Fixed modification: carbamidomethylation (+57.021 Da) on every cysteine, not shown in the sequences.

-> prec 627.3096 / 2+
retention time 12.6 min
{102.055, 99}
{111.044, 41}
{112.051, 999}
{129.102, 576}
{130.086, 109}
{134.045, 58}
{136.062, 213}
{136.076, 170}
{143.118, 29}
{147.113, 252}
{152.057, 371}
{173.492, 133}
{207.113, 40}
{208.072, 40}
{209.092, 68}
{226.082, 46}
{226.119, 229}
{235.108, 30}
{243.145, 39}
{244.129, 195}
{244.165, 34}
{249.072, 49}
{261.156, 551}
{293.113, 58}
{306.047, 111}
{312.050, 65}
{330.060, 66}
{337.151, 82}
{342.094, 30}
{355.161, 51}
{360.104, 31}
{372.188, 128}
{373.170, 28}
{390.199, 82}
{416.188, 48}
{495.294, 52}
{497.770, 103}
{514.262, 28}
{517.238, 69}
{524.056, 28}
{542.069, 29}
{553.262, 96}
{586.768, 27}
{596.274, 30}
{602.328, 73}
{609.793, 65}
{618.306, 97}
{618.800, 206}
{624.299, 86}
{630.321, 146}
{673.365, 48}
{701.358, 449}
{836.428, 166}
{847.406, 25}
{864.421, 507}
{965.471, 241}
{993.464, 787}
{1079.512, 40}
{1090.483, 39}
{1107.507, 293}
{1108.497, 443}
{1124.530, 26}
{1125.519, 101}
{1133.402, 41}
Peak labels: y_1 +K (147.113); y_2 +N (261.156); y_3 +E (390.199); y_4 +Y (553.262); y_5 +A (624.299); y_8 2+ +RTI (497.770); b_4 (416.188); b_5 +T (517.238); b_6 +I (630.321); b_7 +A (701.358); b_8 +Y (864.421); b_9 +E (993.464); b_10 +N (1107.507); y_1-H2O (129.102); y_1-NH3 (130.086); y_2-H2O (243.145); y_2-NH3 (244.129); y_3-H2O (372.188); y_3-NH3 (373.170); b_10-NH3 (1090.483); a_6 (602.328); a_7 (673.365); a_8 (836.428); a_9 (965.471); a_10 (1079.512); precursor-H2O 2+ (618.306); precursor-NH3 2+ (618.800); internal AY-CO (207.113); internal AY (235.108); internal YE (293.113); imm E (102.055); imm Y (136.076)
Best match: GSDRTIAYENK
Estimated confidence: 0.99
Modified residues: none | Formula: C52H84N16O20 | Calculated mass: 1252.6048 Da | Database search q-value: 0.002 | Source protein: Galectin-3-binding protein (LGALS3BP, Q08380) | Species: Homo sapiens

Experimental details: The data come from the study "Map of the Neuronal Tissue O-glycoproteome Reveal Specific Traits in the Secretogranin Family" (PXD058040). Sample: Homo sapiens. Protease for the digest: trypsin. For these measurements the instrument was Orbitrap Fusion and fragmentation was done by HCD.